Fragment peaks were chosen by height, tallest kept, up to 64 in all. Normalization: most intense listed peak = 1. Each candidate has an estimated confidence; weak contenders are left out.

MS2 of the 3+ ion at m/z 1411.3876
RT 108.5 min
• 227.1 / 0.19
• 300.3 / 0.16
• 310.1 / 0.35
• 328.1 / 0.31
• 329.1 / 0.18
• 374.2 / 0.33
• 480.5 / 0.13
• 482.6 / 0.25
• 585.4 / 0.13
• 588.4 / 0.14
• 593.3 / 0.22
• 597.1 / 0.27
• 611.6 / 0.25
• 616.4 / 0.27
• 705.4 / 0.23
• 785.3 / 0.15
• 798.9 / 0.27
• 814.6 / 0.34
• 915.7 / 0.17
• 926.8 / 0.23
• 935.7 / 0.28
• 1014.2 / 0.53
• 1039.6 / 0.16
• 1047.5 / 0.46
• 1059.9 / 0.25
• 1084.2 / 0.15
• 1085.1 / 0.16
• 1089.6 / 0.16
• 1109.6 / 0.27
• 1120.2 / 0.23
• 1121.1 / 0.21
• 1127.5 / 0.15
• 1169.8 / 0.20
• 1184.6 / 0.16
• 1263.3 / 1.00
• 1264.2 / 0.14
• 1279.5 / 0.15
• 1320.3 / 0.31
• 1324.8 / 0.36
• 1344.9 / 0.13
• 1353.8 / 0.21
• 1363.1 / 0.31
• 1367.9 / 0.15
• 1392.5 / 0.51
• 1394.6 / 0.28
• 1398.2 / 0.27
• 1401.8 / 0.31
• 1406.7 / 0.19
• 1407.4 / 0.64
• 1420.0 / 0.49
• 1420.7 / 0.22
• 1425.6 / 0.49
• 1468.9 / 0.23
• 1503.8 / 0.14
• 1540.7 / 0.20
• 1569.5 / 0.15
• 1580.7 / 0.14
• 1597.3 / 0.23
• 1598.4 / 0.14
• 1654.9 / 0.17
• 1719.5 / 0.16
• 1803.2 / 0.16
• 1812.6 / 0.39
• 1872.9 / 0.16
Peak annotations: y3 = 374.2; y5 = 588.4; y7 = 814.6; y13 = 1344.9; y19²⁺ = 1014.2; y21²⁺ = 1120.2; y22²⁺ = 1184.6; y26²⁺ = 1363.1; y28²⁺ = 1468.9; y31²⁺ = 1597.3; y36³⁺ = 1279.5; b6 = 611.6; b9 = 1039.6; b30²⁺ = 1580.7; y26-H2O²⁺ = 1353.8; b6-H2O = 593.3
Assignment: VAPETLWELGAEVISIGVEPDGFNINHDVGSTAPETLVQK, 0.90
Mods: none
Chemical formula: C189H295N47O63
Backbone bonds with an ion: 13 of 39
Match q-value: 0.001
Protein's organism: Methylorubrum extorquens
Measured neutral mass: 4231.141 Da
Residues whose order the peaks leave open: V1-E4, T5-L6, W7-L9, G10-E12, V13-I14, S15-V18, P20-D21, G22-H27, D28-G30, S31-A33, P34-E35, T36-L37, V38-K40

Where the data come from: The specimen is from Methylorubrum extorquens PA1. The sample: strain: PA1; material: bacterial cells. The peptides result from digestion with trypsin. Spectra from Orbitrap Fusion, fragmentation method HCD. MS2 resolution: low (0.5 m/z tolerance).